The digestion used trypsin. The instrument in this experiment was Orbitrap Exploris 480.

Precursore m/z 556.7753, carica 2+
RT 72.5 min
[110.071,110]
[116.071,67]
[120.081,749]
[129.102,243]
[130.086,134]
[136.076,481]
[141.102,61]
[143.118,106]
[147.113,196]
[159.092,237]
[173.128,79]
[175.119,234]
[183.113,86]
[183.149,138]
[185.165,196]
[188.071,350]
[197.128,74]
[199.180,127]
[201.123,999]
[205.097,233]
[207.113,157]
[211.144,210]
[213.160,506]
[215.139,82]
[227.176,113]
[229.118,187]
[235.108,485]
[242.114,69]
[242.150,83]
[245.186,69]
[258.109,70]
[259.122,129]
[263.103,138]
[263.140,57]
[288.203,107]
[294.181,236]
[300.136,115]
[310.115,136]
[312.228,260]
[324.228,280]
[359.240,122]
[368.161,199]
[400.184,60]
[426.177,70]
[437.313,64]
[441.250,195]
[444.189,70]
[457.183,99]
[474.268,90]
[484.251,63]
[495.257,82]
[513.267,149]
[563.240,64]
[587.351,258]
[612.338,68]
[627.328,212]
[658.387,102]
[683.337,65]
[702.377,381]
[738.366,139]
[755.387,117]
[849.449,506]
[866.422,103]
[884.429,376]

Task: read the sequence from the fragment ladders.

For the precursor at m/z 556.7753 in charge state 2+, the neutral mass is 1111.536 Da.

The y series is read from the C-terminus and starts from water plus a proton (19.018):
y1 147.113: +128.095 = K
y2 294.181: +147.068 = F
y3 441.250: +147.069 = F
y4 627.328: +186.078 = W
y5 755.387: +128.059 = Q
y6 884.429: +129.042 = E
MH+ exceeds the last y ion by 228.11, corresponding to tentatively D + L/I, or E + V, order unknown

Putting the steps together: {228.11}EQWFFK. This is not a full sequence.

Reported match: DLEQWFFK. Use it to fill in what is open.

228.11 = DL (calculated 228.111)
The whole peptide comes to 1111.534 Da, against 1111.536 measured.

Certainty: 99%
Peak labels:
y(1) 147.11
y(2) 294.18
y(3) 441.25
y(4) 627.33
y(5) 755.39
y(6) 884.43
b(2) 229.12
y(1)-H2O 129.10
y(1)-NH3 130.09
y(5)-NH3 738.37
y(6)-H2O 866.42
a(2) 201.12
EQW-H2O internal 426.18
EQW internal 444.19
imm F 120.08
imm W 159.09